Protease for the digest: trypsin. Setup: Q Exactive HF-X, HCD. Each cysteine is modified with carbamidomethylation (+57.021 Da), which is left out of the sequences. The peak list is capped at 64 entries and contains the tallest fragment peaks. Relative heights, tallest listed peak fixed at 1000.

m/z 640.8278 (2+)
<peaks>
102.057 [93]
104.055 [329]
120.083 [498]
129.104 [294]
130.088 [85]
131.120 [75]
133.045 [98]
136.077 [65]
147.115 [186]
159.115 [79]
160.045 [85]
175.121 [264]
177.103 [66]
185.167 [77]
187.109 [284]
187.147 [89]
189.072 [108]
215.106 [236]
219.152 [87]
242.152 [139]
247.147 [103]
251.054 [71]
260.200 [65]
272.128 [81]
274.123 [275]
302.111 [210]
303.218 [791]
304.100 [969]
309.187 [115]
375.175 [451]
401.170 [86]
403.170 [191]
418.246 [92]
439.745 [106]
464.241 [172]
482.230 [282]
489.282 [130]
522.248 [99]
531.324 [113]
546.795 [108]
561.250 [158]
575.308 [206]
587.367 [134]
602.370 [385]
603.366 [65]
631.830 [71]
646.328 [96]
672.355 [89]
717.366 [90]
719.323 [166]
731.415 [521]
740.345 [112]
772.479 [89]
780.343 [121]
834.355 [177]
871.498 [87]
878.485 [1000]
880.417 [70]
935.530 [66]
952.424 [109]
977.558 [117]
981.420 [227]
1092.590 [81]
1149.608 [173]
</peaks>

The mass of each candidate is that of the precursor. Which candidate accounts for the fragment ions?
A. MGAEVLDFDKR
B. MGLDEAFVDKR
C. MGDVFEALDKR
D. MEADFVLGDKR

Choice C (MGDVFEALDKR).

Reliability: 0.99
Annotation: y1 = 175.121; y2 = 303.218; y3 = 418.246; y5 = 602.370; y6 = 731.415; y7 = 878.485; y7++ = 439.745; y8 = 977.558; y8++ = 489.282; y9 = 1092.590; y9++ = 546.795; y10 = 1149.608; y10++ = 575.308; b2 = 189.072; b3 = 304.100; b4 = 403.170; a4 = 375.175; int DV-CO = 187.109; int DV = 215.106; int VF-CO = 219.152; int VF = 247.147; int GDV = 272.128; imm. E = 102.057; imm. M = 104.055; imm. F = 120.083
Apparently also in the isolation window: DWFDGTPCER [z=2] - y4 = 561.250; y6 = 719.323; y7 = 834.355; y8 = 981.420